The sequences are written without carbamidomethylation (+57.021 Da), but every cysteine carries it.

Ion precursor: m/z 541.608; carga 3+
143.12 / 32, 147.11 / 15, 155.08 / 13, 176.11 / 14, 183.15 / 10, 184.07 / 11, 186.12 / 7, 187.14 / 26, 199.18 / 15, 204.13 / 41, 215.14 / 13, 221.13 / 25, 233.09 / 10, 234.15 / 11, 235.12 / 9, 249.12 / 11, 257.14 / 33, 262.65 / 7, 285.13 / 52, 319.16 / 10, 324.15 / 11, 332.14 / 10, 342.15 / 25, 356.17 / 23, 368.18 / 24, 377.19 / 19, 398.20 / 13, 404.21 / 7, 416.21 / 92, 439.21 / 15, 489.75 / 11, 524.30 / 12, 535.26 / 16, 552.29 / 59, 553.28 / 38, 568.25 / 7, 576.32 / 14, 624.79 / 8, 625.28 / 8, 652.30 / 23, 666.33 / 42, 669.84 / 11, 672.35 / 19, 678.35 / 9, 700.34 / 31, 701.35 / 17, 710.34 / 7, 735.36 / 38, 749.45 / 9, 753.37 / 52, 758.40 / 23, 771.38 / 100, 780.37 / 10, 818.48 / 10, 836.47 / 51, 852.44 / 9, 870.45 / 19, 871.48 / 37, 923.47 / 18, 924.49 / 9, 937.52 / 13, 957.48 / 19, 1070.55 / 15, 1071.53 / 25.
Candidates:
1) HFGPINSVAFHPDGK [confident, 99%]
Mods: none | Molecular formula: C75H107N21O20 | Intensity explained: 60% | Protein: Eukaryotic translation initiation factor 3 subunit I (EIF3I, Q13347) | Protein's organism: Homo sapiens
Fragment ions: y7 771.38; y4 416.21; b5 552.29; b7 753.37; b2 285.13; b6 666.33; y2 204.13; b7-H2O 735.36; a2 257.14; y6 700.34; b3 342.15; b7-H2O(2+) 368.18; int. AFH 356.17; b7(2+) 377.19; y8 870.45; y9 957.48; b9 923.47; y5-H2O 535.26; b10 1070.55; y1 147.11; b4 439.21; y4-H2O 398.20; int. GP 155.08; b3-H2O 324.15; y13(2+) 669.84; y3 319.16; int. HP 235.12; b8 852.44; b13(2+) 710.34; y2-H2O 186.12

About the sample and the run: Sample origin: Homo sapiens. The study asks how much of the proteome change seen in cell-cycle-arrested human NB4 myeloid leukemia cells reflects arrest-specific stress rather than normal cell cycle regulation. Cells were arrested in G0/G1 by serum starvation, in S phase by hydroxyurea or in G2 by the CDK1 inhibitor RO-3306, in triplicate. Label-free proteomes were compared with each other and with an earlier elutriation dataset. Recorded for this sample: strain: NB4; material: cells; medium: RPMI-1640; method: label-free nanoLC-MS/MS, Q Exactive, Top10 HCD. The peptide ions were fragmented by HCD.